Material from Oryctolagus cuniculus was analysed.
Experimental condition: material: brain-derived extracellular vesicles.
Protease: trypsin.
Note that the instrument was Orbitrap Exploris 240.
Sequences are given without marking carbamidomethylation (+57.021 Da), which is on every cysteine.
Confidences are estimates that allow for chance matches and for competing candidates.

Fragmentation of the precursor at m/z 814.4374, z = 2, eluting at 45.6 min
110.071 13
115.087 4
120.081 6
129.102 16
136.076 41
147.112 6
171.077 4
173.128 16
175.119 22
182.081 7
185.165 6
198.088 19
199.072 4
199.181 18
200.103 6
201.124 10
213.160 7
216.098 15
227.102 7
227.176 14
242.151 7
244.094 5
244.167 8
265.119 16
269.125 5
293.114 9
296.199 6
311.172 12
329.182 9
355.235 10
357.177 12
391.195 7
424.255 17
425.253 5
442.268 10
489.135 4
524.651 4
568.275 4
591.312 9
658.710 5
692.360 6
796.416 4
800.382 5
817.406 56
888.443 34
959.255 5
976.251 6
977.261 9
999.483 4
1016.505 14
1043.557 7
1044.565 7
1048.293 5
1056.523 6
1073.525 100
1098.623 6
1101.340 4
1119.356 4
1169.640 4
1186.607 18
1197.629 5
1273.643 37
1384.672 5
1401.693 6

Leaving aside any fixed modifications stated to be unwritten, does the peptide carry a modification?
Modifications to report: none.

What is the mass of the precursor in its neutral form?
1626.860 Da, where the mass equals 2 times (m/z − 1.00728).

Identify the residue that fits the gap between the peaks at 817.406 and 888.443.
Gap of 71.037 observed, consistent with residue mass 71.037 for alanine (A).

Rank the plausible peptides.
LLQSIGQAPESISER (prob. 99%)

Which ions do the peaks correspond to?
int SI-CO 173.128 | y1 175.119 | int QS-H2O 198.088 | a2 199.181 | int QA 200.103 | int SI 201.124 | int QS 216.098 | int PE 227.102 | b2 227.176 | int LQ 242.151 | int LQS-H2O 311.172 | int LQS 329.182 | b3 355.235 | y3 391.195 | b4-H2O 424.255 | b4 442.268 | y5 591.312 | y7-NH3 800.382 | y7 817.406 | y8 888.443 | y9-NH3 999.483 | y9 1016.505 | y10 1073.525 | y11 1186.607 | y12 1273.643 | y13-NH3 1384.672 | y13 1401.693